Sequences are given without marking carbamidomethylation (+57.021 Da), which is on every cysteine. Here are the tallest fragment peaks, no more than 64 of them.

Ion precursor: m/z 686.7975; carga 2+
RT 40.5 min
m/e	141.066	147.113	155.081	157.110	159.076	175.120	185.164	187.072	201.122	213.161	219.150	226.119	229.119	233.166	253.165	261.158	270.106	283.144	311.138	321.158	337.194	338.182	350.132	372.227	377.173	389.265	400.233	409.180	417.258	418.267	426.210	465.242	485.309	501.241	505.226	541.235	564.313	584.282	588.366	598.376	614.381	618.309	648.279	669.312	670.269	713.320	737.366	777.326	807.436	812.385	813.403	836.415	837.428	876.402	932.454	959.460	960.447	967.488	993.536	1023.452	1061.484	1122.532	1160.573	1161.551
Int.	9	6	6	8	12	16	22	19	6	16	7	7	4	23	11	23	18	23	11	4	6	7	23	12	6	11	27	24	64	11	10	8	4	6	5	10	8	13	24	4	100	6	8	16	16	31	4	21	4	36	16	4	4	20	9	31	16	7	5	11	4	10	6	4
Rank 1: GEYFVEM(ox)YYR - almost certain
Monoisotopic mass: 1371.5805 Da; Error: -0.1 ppm; Bond coverage: 8 of 9; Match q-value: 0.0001; Protein: Prostatic acid phosphatase (ACP3, P15309); Protein positions: 323-332; Measured neutral mass: 1371.580 Da
Interpreted peaks: 159.076 a2; 175.120 y1; 187.072 b2; 321.158 y2-NH3; 338.182 y2; 350.132 b3; 501.241 y3; 584.282 y4-CH4SO; 648.279 y4; 713.320 y5-CH4SO; 777.326 y5; 876.402 y6; 959.460 y7-CH4SO; 1023.452 y7

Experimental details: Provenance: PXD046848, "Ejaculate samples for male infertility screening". In terms of species, the sample is from Homo sapiens. Sample conditions: material: seminal plasma; clinical group: healthy normozoospermic fertile. Digestion protease: trypsin. Tandem mass spectra were obtained on Q Exactive HF.